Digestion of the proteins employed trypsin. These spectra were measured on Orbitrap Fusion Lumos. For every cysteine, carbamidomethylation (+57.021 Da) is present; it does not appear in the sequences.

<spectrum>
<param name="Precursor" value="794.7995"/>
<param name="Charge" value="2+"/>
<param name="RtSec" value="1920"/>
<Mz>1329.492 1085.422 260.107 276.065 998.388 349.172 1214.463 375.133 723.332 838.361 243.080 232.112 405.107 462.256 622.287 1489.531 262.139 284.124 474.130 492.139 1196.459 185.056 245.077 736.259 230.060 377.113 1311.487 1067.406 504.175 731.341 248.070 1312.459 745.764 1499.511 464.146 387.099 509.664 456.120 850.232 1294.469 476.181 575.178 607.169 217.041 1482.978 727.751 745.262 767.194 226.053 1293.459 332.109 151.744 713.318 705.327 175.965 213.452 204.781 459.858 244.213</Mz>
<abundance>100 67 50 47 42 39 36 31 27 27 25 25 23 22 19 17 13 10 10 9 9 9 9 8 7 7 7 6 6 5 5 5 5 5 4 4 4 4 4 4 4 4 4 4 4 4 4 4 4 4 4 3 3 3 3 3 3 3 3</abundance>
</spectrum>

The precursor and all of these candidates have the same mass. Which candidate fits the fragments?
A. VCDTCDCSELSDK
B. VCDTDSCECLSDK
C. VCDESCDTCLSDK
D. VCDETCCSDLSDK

Answer C: VCDESCDTCLSDK.

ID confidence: 0.99
Annotation:
internal SC-H2O	230.060
a(2)	232.112
internal DE	245.077
internal SC	248.070
b(2)	260.107
y(2)	262.139
internal CD	276.065
internal DES	332.109
y(3)	349.172
b(3)	375.133
internal ESC	377.113
internal CDE-H2O	387.099
internal CDE	405.107
y(4)	462.256
internal SCDT	464.146
a(4)	476.181
internal CDES	492.139
b(4)	504.175
y(5)	622.287
y(6)-H2O	705.327
y(6)	723.332
y(12)-H2O^2	736.259
y(12)^2	745.262
y(12)^2 isotope	745.764
y(7)	838.361
y(8)	998.388
y(9)-H2O	1067.406
y(9)	1085.422
y(10)-H2O	1196.459
y(10)	1214.463
y(11)-H2O	1311.487
y(11)-NH3	1312.459
y(11)	1329.492
y(12)	1489.531